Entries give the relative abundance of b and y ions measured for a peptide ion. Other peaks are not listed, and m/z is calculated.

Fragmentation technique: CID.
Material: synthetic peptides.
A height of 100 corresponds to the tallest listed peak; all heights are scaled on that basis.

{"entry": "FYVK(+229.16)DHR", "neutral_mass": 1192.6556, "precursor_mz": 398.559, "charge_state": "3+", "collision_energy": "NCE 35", "mz": [175.12, 214.11, 311.14, 312.18, 384.24, 410.21, 427.20, 441.75, 442.27, 510.28, 523.80], "ab": [10, 1, 22, 40, 12, 3, 7, 6, 100, 8, 25], "annotation": ["y1", "y3++", "b2", "y2", "b4++", "b3", "y3", "b5++", "y5++", "b6++", "y6++"]}

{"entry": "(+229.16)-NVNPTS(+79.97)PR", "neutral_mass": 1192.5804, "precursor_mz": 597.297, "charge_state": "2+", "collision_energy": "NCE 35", "mz": [175.12, 272.17, 319.14, 344.21, 376.16, 425.69, 439.17, 443.28, 557.32, 637.27, 654.38, 751.31, 755.42, 850.38, 922.42, 1019.48], "ab": [16, 100, 3, 8, 16, 3, 6, 12, 73, 15, 2, 10, 7, 3, 2, 9], "annotation": ["y1", "y2", "y5++", "b1", "y6++", "y7++", "y3", "b2", "b3", "y5", "b4", "y6", "b5", "y7", "b6", "b7"]}

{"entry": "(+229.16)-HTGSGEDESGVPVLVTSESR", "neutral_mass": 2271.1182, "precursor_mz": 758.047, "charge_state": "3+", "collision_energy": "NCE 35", "mz": [262.15, 391.19, 457.21, 478.23, 494.28, 521.74, 543.81, 565.25, 572.32, 579.27, 593.76, 612.33, 643.30, 678.34, 680.36, 691.82, 737.87, 741.36, 791.43, 798.39, 802.39, 830.90, 847.43, 890.49, 897.96, 913.42, 941.47, 987.55, 1005.99, 1042.46, 1049.51, 1086.62, 1143.64, 1186.52, 1230.67, 1285.59, 1359.71], "ab": [2, 2, 10, 5, 25, 9, 2, 8, 1, 15, 46, 2, 81, 14, 2, 6, 37, 13, 17, 15, 1, 1, 15, 4, 3, 3, 2, 100, 1, 3, 4, 2, 4, 2, 2, 23, 1], "annotation": ["y2", "y3", "b7++", "y4", "y9++", "b8++", "y10++", "b9++", "y11++", "y5", "b10++", "b4", "b11++", "y6", "y13++", "b12++", "y14++", "b13++", "y7", "b6", "y15++", "y16++", "b15++", "y8", "b16++", "b7", "b17++", "y9", "b18++", "b8", "b19++", "y10", "y11", "b10", "y12", "b11", "y13"]}

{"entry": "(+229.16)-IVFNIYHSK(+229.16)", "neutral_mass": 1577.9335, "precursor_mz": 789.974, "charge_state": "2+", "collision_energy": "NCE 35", "mz": [343.25, 376.28, 442.32, 463.31, 495.78, 558.82, 569.32, 589.39, 600.37, 602.34, 618.85, 703.43, 763.43, 816.52, 876.51, 979.58, 990.56, 1116.64, 1137.63, 1203.67, 1236.69], "ab": [52, 29, 52, 79, 2, 1, 3, 35, 67, 5, 19, 81, 100, 66, 27, 61, 43, 37, 68, 15, 68], "annotation": ["b1", "y1", "b2", "y2", "y6++", "b7++", "y7++", "b3", "y3", "b8++", "y8++", "b4", "y4", "b5", "y5", "b6", "y6", "b7", "y7", "b8", "y8"]}